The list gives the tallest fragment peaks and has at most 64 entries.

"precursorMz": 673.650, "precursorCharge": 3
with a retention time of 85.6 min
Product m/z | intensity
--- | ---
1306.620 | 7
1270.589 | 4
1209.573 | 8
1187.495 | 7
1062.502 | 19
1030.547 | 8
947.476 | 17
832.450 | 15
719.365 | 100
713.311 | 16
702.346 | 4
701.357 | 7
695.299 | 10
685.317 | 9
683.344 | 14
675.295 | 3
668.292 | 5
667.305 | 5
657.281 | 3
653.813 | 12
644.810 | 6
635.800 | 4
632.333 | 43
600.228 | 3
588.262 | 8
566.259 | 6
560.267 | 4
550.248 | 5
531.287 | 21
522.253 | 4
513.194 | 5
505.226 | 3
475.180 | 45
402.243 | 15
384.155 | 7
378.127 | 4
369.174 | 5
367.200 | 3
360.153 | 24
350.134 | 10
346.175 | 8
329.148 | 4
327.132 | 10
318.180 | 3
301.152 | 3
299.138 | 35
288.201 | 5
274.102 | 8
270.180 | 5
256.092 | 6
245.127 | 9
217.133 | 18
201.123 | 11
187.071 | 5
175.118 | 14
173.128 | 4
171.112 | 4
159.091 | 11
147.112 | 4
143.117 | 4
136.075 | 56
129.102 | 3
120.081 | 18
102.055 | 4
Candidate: YYGESLPFDDLSTENLR [0.99]
Protein: Serine protease EDA2 (AXG93_685s1100, A0A176WHN4) | Residues: 147-163
Peak labels: y1 = 175.118; y2 = 288.201; y3 = 402.243; y4 = 531.287; y5 = 632.333; y6 = 719.365; y7 = 832.450; y8 = 947.476; y9 = 1062.502; y10 = 1209.573; y11 = 1306.620; y11 2+ = 653.813; b2 = 327.132; b3 = 384.155; b4 = 513.194; b5 = 600.228; b6 = 713.311; b10 = 1187.495; y6-H2O = 701.357; y6-NH3 = 702.346; y11-H2O 2+ = 644.810; b6-H2O = 695.299; a2 = 299.138; a6 = 685.317; int SL-CO = 173.128; int GE = 187.071; int SL = 201.123; int PF-CO = 217.133; int PF = 245.127; int GES-H2O = 256.092; int GES = 274.102; int YGE = 350.134; int PFD = 360.153; int FDD = 378.127; int PFDD = 475.180; int PFDDL = 588.262; int PFDDLS = 675.295; immonium E = 102.055; immonium F = 120.081; immonium Y = 136.075

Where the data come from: The material is from Marchantia polymorpha. The sample: run type: fraction series; material: thallus with rhizoids; pooled conditions: Tak-1, Tak-2, Mpfer-1, Mpmri-1; extract: strong cation exchange fractionation; fraction: SCX fraction 7. Enzyme used for proteolysis: trypsin. Run on Q Exactive Plus, fragmented with HCD.